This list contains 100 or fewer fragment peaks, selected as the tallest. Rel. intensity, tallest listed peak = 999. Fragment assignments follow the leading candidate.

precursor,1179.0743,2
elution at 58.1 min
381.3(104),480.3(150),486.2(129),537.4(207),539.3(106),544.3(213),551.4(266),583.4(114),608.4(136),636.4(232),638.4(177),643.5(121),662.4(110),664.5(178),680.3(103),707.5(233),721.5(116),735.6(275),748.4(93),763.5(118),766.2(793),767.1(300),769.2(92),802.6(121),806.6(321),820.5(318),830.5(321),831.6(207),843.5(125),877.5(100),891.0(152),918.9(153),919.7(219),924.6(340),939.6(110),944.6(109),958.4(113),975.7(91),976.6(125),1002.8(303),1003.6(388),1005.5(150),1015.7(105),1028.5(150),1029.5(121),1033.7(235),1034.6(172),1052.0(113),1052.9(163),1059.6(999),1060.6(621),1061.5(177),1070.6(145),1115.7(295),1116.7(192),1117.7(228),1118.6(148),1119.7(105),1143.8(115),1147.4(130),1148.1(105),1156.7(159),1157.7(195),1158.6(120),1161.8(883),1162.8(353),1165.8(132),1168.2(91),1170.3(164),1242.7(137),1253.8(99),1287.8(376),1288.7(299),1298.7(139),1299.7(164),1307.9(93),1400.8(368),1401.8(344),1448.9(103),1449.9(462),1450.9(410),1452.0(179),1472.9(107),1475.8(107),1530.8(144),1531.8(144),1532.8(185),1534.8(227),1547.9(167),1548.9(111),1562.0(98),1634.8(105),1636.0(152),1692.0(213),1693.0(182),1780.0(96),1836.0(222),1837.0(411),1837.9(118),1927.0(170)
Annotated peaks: y7 = 830.5, y10 = 1059.6, y12 = 1287.8, y13 = 1400.8, y14 = 1547.9, y15 = 1634.8, y16 = 1692.0, y18 = 1836.0, y22(2+) = 1143.8, b11 = 1070.6, b13 = 1298.7, y14-NH3 = 1530.8, b10-H2O = 939.6, a7 = 638.4, y5-H2O or a6 = 551.4, parent-H2O(2+) = 1170.3, y7 iso1 = 831.6, y10 iso1 = 1060.6, y12 iso1 = 1288.7, y13 iso1 = 1401.8, y14-NH3 iso1 = 1531.8, y14 iso1 = 1548.9, y16 iso1 = 1693.0
Top candidate: ASYTVGSGSFLIN(deam)GGDNFHTLAK
Confidence in the match: leaning
Close rivals: none in contention
Precursor neutral mass: 2356.134 Da

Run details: organism=Cutibacterium granulosum DSM 20700. The sample was digested using trypsin. Mass spectrometer Orbitrap Fusion Lumos, fragmentation CID. Fragment tolerance: 0.5 m/z.